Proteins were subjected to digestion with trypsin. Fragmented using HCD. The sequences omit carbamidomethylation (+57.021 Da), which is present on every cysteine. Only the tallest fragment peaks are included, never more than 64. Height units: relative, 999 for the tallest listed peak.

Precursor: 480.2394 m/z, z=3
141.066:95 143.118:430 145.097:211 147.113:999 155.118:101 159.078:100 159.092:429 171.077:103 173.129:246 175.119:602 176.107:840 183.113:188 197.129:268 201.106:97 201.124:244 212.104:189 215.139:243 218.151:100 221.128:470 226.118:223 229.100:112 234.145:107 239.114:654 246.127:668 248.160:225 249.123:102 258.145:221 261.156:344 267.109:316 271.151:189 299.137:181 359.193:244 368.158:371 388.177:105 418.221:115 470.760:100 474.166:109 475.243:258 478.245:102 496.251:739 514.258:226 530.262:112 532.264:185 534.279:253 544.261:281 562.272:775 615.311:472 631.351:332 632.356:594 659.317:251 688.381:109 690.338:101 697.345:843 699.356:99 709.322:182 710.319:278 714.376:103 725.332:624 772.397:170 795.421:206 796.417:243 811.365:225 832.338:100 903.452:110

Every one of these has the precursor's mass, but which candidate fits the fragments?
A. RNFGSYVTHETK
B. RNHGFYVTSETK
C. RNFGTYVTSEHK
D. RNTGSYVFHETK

A, which is RNFGSYVTHETK. Tally of matched b and y ions: 10 for A, 3 for B, 4 for C and 4 for D.

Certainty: 99%
Fragment assignments: y1+ = 147.113, y2+ = 248.160, y4+ = 514.258, y5+ = 615.311, y6+ = 714.376, b2+ = 271.151, b3+ = 418.221, b4+ = 475.243, b5+ = 562.272, b6+ = 725.332, y3-H2O+ = 359.193, y4-H2O+ = 496.251, y4-NH3++ = 249.123, y6-NH3+ = 697.345, b5-H2O+ = 544.261, a5+ = 534.279, int THE = 368.158